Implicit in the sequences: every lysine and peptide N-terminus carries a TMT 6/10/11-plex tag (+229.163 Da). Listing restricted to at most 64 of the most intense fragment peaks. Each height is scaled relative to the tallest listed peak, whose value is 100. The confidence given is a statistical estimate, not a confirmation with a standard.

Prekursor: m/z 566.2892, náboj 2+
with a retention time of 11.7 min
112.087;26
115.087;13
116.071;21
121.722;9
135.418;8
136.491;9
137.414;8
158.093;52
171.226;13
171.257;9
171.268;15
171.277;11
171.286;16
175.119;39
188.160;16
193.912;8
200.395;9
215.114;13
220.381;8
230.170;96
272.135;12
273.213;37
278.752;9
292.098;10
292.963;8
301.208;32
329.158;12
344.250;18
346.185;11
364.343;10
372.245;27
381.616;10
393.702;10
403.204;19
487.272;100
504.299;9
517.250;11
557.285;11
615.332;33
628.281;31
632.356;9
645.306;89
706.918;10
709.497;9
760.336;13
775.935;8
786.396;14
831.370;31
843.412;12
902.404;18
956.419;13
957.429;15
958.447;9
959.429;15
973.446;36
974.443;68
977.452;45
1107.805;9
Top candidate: AADQNGGGGR 99%
Modified residues: only the fixed ones
Chemical formula: C41[13C]4H75N16[15N]O17
Theoretical neutral mass: 1130.5631 Da
Mass error: +0.6 ppm
Share of listed intensity explained: 59%
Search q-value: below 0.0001
Protein match: Derlin-1 (DERL1, Q9BUN8)
Residues: 230-239
Measured neutral mass: 1130.564 Da
Stretches of unproven order: none
Peak assignments:
175.119	y1
346.185	y4
403.204	y5
517.250	y6
645.306	y7
760.336	y8
831.370	y9
301.208	b1
372.245	b2
487.272	b3
615.332	b4
786.396	b6
843.412	b7
158.093	y1-NH3
215.114	y2-NH3
272.135	y3-NH3
329.158	y4-NH3
628.281	y7-NH3
273.213	a1
344.250	a2
557.285	precursor-H2O^2
112.087	R-NH3 immonium
230.170	tag ion

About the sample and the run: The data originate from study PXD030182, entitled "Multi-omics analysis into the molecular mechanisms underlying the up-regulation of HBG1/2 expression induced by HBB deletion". organism=Homo sapiens. Recorded for this sample: strain: HUDEP2; material: cells; mixed conditions: wild type and HBB knockout. The enzyme used for digestion was trypsin. Recorded with HCD fragmentation (instrument: LTQ Orbitrap).